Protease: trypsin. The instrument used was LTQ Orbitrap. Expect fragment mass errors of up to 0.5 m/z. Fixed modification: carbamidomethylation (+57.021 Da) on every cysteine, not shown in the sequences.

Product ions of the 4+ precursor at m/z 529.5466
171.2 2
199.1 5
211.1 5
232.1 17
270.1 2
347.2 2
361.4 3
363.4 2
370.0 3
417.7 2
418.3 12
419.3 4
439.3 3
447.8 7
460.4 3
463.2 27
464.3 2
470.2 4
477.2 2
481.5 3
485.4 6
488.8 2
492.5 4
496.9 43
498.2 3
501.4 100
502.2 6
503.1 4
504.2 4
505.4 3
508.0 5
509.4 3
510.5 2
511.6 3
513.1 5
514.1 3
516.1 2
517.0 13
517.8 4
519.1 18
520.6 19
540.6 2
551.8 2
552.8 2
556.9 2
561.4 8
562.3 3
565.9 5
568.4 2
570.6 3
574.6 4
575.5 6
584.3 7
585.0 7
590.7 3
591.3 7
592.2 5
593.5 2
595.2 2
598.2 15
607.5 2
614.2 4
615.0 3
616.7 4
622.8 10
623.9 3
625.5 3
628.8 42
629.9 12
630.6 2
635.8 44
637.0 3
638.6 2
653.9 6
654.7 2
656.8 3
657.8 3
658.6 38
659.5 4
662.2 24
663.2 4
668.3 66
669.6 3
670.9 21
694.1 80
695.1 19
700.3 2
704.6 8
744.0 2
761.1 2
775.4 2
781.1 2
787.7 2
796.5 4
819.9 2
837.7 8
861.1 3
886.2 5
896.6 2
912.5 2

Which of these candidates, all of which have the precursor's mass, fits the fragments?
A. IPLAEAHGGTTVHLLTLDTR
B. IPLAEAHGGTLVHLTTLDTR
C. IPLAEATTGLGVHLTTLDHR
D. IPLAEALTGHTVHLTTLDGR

D, i.e. IPLAEALTGHTVHLTTLDGR. The counts of b and y ions that match are 15 for A, 17 for B, 15 for C and 32 for D.

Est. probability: 0.99
Assigned peaks:
211.1  b2
232.1  y2
519.1  b15+++
598.2  y17+++
628.8  b18+++
635.8  y18+++
668.3  y19+++
670.9  b13++
704.6  y13++